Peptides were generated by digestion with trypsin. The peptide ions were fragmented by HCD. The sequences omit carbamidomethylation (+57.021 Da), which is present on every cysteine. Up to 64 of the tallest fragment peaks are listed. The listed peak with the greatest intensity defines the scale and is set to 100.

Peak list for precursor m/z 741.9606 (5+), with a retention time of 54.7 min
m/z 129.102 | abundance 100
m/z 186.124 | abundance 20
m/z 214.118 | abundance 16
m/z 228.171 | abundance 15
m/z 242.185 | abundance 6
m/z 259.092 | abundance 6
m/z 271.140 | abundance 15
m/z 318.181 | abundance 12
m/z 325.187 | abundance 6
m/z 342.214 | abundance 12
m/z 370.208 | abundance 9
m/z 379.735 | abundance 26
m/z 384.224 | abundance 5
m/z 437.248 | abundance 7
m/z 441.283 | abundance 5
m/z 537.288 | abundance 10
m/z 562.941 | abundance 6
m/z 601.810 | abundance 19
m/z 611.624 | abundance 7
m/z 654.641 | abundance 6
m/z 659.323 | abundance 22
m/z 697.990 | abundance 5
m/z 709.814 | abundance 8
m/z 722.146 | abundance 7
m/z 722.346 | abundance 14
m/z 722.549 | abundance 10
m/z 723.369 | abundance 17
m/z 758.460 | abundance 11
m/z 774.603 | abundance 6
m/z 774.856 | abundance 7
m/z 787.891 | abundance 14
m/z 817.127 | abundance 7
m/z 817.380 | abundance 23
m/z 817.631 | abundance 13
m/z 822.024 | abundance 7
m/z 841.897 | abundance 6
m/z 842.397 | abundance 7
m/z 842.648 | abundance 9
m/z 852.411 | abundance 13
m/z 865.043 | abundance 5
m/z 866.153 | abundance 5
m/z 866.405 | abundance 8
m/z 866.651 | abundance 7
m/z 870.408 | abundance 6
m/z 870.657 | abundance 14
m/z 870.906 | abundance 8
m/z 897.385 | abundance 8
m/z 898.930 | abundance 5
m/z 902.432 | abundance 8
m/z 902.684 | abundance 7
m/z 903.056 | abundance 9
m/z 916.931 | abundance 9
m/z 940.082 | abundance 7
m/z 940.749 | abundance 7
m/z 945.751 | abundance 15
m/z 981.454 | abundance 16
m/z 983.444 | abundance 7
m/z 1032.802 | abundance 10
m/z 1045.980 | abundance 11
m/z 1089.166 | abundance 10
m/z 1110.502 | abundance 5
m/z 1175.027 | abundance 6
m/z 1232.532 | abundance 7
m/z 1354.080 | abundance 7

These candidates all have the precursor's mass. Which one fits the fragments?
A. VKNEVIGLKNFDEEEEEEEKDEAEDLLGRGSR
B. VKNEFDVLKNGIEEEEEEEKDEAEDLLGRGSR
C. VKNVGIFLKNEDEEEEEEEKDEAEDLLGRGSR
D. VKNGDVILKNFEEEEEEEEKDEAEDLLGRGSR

C; VKNVGIFLKNEDEEEEEEEKDEAEDLLGRGSR.

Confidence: 99%
Fragment ions: 379.735 (b7 2+), 659.323 (y12 2+), 186.124 (internal NV-CO), 601.810 (y11 2+), 723.369 (y13 2+), 214.118 (internal NV), 981.454 (y17 2+), 945.751 (y24 3+), 271.140 (internal NVG), 228.171 (b2), 722.346 (y31 5+ M+1), 787.891 (y14 2+), 852.411 (y15 2+), 342.214 (b3), 318.181 (internal GIF), 758.460 (b7), 1045.980 (y18 2+), 722.549 (y31 5+ M+2), 537.288 (y10 2+), 1089.166 (y28 3+), 916.931 (y16 2+), 903.056 (y23 3+), 1354.080 (y23 2+), 722.146 (y31 5+), 1232.532 (y21 2+), 437.248 (y8 2+), 822.024 (y21 3+), 983.444 (b25 3+), 611.624 (y16 3+), 654.641 (y17 3+), 242.185 (internal LK), 259.092 (internal EE), 325.187 (b3-NH3), 1175.027 (y20 2+), 384.224 (internal NVGI), 1110.502 (y19 2+), 441.283 (b4), 865.043 (y22 3+)